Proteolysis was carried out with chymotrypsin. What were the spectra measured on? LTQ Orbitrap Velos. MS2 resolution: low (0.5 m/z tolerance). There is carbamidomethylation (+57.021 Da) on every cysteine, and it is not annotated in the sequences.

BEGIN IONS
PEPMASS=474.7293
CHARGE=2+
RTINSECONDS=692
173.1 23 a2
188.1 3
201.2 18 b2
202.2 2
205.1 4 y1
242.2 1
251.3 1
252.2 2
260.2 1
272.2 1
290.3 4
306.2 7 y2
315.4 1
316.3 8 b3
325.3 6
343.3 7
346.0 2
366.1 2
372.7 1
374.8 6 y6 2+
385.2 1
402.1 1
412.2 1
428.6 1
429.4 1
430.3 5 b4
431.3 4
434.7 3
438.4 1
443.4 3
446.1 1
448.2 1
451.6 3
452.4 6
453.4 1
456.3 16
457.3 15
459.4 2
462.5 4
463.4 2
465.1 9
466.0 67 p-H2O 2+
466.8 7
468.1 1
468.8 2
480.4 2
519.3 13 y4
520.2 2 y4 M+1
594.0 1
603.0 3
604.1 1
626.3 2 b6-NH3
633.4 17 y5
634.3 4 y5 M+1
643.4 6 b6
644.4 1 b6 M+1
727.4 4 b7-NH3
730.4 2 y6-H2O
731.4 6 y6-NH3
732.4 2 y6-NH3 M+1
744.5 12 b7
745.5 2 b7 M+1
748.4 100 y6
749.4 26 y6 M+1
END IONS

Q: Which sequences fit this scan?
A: SLDNGRTW
Confidence in the match: 0.99

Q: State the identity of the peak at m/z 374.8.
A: At m/z 374.8: y6 2+, corresponding to the last 6 residues (DNGRTW), charge 2+.